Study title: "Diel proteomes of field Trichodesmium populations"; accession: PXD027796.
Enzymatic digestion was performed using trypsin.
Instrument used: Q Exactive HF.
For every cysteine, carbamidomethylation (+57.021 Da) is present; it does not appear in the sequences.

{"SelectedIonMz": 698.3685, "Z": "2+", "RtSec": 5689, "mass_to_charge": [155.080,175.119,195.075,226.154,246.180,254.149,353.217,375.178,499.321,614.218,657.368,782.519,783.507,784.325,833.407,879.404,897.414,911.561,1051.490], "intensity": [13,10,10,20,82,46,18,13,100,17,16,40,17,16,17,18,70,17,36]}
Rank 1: EM[+15.9949]AHEGLLPGVVK (98%)
Theoretical neutral mass: 1394.7228 Da
Precursor mass error: -0.2 ppm
Intensity explained: 82%
Backbone bonds with an ion: 6 of 12
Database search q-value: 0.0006
Neutral mass: 1394.722 Da
Residues whose order the peaks leave open: E1-H4, G6-L7, P9-G10, V12-K13
Ions assigned: 246.18 [y2], 499.32 [y5], 782.52 [y8], 911.56 [y9], 614.22 [b5], 784.33 [b7], 897.41 [b8], 1051.49 [b10], 879.40 [b8-18], 155.08 [int. PG], 254.15 [int. PGV], 353.22 [int. PGVV]